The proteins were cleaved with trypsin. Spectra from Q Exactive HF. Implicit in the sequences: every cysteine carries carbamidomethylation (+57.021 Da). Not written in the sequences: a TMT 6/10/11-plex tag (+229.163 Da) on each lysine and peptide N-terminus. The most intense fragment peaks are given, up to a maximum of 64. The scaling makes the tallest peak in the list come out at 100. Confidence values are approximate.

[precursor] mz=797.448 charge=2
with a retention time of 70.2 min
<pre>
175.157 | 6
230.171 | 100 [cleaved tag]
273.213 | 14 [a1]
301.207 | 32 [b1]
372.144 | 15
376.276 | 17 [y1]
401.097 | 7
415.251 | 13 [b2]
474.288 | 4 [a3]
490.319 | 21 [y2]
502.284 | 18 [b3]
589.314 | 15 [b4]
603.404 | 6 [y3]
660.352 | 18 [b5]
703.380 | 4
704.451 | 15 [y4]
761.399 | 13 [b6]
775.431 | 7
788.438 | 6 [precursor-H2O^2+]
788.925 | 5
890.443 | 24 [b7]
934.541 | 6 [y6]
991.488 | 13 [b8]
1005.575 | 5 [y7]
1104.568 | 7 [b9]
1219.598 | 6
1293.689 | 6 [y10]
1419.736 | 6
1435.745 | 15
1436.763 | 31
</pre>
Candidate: ANSSATETINK
Estimated probability: 99%
PTMs: only the fixed ones
Molecular formula: C61[13C]8H118N16[15N]2O24
Theoretical neutral mass: 1592.8775 Da
Bonds covered: 10 of 10
Observed mass: 1592.881 Da
Order not fixed by the main ion series: none